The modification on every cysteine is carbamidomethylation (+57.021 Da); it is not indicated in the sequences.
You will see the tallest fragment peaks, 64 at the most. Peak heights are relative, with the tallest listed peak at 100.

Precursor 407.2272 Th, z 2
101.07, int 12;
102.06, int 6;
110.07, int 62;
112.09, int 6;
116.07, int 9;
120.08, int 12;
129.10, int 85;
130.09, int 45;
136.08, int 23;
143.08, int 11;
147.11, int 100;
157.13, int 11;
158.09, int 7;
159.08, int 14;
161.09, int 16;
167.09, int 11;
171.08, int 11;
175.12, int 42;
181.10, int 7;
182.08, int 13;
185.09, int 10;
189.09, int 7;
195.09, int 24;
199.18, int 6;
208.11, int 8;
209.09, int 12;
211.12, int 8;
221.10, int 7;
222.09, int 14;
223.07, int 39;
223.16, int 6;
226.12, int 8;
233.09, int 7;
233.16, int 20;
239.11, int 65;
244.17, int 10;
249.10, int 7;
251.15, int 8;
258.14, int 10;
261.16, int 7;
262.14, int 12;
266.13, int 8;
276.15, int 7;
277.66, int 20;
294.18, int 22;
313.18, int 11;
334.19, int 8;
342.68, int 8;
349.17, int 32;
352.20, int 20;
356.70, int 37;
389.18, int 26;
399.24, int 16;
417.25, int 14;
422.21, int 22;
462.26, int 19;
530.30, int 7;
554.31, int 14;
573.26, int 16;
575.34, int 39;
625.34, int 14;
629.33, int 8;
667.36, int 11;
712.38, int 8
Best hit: THIISDK
Match confidence: 95%
Modifications: none
Share of listed intensity explained: 45%
Cleavages seen: 6 of 6
Precursor neutral mass: 812.440 Da
Order taken from the database: none
Annotation: imm(H) = 110.07, y1-H2O+ = 129.10, y1-NH3+ = 130.09, y1+ = 147.11, a2+ = 211.12, b2-H2O+ = 221.10, b2+ = 239.11, y2+ = 262.14, b3-H2O+ = 334.19, y3+ = 349.17, b3+ = 352.20, y6++ = 356.70, y4+ = 462.26, y5+ = 575.34

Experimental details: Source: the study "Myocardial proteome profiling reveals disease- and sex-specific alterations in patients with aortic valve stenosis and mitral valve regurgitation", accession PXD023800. In terms of species, the sample is from Homo sapiens. Recorded for this sample: run type: pooled QC; method: Q Exactive HF-X, label-free data-dependent acquisition, unfractionated. Enzyme: trypsin. Fragmentation mode: HCD.